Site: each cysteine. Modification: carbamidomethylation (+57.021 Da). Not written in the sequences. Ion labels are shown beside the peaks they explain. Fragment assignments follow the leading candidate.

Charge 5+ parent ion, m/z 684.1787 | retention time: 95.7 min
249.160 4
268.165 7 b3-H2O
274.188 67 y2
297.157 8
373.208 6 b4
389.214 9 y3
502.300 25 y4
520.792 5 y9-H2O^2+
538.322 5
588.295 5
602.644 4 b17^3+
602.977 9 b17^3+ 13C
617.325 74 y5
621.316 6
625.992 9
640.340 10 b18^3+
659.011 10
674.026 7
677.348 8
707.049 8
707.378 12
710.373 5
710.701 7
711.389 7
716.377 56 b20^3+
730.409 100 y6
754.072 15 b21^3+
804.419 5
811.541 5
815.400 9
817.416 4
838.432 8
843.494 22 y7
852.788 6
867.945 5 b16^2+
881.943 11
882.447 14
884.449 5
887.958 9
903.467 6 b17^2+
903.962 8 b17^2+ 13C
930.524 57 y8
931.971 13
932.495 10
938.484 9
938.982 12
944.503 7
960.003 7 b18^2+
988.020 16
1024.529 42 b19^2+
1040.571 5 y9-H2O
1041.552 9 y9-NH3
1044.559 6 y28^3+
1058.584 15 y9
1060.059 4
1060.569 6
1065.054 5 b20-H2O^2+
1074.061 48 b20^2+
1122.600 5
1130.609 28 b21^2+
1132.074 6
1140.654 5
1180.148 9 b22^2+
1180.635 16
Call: ATISPLHLAAYHGHHQALEVLVQSLLDLDVR
Confidence: 0.99
Also possible: none in contention
Molecular formula: C154H246N44O44 | Error: +6.0 ppm | Matched intensity: 70% | Bonds covered: 16 of 30 | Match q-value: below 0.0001 | Protein match: Serine/threonine-protein phosphatase 6 regulatory ankyrin repeat subunit A (ANKRD28, O15084) | Location: 549-579

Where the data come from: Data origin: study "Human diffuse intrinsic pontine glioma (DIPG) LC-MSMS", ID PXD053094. Species: Homo sapiens. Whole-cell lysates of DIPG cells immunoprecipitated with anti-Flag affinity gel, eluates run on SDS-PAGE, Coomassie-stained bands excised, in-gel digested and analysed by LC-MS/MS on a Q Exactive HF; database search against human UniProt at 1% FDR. Peptides were generated by digestion with trypsin. Fragment spectra were generated by HCD and measured on Q Exactive HF.